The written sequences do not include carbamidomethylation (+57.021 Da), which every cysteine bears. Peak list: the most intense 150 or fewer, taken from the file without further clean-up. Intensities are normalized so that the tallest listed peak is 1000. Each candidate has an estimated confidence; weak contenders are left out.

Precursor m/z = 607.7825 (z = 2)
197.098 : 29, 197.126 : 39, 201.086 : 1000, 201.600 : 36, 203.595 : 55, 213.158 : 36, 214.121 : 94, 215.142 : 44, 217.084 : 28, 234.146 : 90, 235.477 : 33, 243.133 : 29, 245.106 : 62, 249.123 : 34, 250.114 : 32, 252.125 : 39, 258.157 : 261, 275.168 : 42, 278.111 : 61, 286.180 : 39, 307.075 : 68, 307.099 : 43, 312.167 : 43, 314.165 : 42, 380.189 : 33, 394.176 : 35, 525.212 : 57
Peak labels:
  201.086 b2
  213.158 LV internal
  234.146 y2
  243.133 EL internal
  278.111 NY internal
  286.180 a3
  314.165 b3
  394.176 y3
  525.212 y4
Likeliest peptide: AELVNYMCSK (confident)
PTMs: only the fixed ones
Formula: C51H83N13O17S2
Theoretical neutral mass: 1213.5471 Da
Cleavages seen: 5 of 9
Taxon: Anser cygnoides
Precursor neutral mass: 1213.550 Da

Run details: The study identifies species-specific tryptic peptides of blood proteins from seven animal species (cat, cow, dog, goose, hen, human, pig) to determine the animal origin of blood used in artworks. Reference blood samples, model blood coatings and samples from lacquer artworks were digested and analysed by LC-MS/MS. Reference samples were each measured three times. Recorded for this sample: extract: tryptic peptide digest. Digestion: trypsin. Instrument: timsTOF HT.